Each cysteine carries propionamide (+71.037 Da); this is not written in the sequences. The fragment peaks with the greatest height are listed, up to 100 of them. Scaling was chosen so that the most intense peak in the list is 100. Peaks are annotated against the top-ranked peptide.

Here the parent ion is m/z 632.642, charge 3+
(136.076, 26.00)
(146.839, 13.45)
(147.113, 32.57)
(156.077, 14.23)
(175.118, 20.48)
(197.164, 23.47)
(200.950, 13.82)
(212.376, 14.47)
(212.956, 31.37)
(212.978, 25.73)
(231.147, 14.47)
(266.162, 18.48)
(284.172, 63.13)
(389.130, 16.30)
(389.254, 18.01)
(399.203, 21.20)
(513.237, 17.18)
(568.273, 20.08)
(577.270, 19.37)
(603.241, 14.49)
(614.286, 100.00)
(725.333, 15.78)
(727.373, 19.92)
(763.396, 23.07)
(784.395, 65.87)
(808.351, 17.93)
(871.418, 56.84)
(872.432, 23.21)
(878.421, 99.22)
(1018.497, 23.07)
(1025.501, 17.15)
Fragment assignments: {"y1": 147.113, "y2": 284.172, "y3": 399.203, "y4": 513.237, "y5": 614.286, "y6": 727.373, "y7": 784.395, "y8": 871.418, "y9": 1018.497, "b3": 389.254, "b7": 763.396, "b8": 878.421, "b9": 1025.501, "y2-H2O": 266.162, "int SDAD": 389.130}
Matches:
- KIFTSDADFSGITNDHK	confident, 99%
Modifications: none
Chemical formula: C83H126N22O29
Explained intensity: 66%
Protein: Endopin 2C (Q32T06)
Observed mass: 1894.904 Da

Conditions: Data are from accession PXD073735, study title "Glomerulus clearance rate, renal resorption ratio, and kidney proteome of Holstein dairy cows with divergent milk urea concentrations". Species sampled: Bos taurus. Sample conditions: strain: German Holstein; material: kidney cortex and medulla; medium: total mixed ration, 15% crude protein. Protease for the digest: trypsin. Instrument for these spectra: Q Exactive HF.